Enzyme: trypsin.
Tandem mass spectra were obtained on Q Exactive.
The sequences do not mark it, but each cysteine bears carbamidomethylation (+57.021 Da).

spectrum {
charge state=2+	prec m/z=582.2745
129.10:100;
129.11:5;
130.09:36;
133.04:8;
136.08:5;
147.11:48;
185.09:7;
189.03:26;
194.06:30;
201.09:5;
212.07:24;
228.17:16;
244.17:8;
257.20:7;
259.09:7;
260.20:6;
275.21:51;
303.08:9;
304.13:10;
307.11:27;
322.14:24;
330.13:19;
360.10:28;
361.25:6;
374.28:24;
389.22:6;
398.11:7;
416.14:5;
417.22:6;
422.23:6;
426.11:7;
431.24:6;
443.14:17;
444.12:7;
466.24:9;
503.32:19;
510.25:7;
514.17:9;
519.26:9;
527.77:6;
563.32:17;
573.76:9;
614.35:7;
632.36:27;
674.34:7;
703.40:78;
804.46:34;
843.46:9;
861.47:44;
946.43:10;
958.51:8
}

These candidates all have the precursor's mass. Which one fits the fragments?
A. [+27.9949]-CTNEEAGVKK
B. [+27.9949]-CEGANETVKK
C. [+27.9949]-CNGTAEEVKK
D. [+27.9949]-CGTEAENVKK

Pick C, [+27.9949]-CNGTAEEVKK.

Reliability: 90%
Peak assignments:
147.11: y1
275.21: y2
374.28: y3
503.32: y4
632.36: y5
703.40: y6
804.46: y7
861.47: y8
431.24: y8^2+
189.03: b1
303.08: b2
360.10: b3
129.10: y1-18
130.09: y1-17
257.20: y2-18
614.35: y5-18
843.46: y8-18
422.23: y8-18^2+
443.14: b4-18
444.12: b4-17
514.17: b5-18
573.76: precursor-17^2+
201.09: int(AE)
228.17: int(VK)
259.09: int(EE)
330.13: int(AEE)
133.04: imm. C(cam)